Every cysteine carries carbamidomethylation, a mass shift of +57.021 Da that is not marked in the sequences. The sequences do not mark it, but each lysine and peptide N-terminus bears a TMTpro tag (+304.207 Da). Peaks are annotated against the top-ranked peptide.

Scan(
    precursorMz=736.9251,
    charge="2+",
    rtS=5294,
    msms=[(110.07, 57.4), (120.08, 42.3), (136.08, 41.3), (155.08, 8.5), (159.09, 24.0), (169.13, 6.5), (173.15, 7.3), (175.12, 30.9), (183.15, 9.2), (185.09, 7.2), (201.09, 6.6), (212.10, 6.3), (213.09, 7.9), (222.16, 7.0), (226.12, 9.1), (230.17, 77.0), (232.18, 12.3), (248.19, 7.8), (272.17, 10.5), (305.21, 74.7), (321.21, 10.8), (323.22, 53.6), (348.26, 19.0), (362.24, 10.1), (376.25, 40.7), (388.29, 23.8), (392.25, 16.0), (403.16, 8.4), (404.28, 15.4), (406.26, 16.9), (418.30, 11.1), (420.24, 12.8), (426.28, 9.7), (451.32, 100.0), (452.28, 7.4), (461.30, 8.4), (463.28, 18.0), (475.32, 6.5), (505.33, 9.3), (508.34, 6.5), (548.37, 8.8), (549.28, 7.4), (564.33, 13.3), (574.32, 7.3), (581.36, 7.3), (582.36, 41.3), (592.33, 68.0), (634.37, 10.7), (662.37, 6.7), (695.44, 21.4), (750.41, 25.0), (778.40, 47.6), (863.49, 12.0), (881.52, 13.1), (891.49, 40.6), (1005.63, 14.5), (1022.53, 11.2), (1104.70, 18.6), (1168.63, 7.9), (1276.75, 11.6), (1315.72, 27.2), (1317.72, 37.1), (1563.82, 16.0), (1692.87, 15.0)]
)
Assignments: y1 451.32, y2 582.36, y3 695.44, y4 881.52, b1 376.25, b2 463.28, b3 592.33, b4 778.40, b5 891.49, b6 1022.53, b3-H2O 574.32, a1 348.26, a3 564.33, a4 750.41, a5 863.49, SEW internal 403.16, imm. W 159.09, tag ion 305.21
Suggested sequence: ASEWLMK
Est. probability: 0.99
PTMs: only the fixed ones; Calculated mass: 1471.8354 Da; Precursor error: +0.2 ppm; Share of listed intensity explained: 43%; Cleavages seen: 6 of 6; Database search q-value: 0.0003; Protein: Myosin-14 (Myh14, Q6URW6); Species: Mus musculus; Observed mass: 1471.836 Da

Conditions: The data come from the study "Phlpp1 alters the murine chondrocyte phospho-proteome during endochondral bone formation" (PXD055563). organism=Mus musculus. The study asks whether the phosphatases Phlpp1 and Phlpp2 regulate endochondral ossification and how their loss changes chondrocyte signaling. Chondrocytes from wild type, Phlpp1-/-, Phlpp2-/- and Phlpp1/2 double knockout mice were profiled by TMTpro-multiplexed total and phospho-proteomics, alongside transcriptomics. Recorded for this sample: material: chondrocytes; extract: total protein (unenriched); fraction: 01. Protease: trypsin. Analysis was carried out on Orbitrap Fusion Lumos.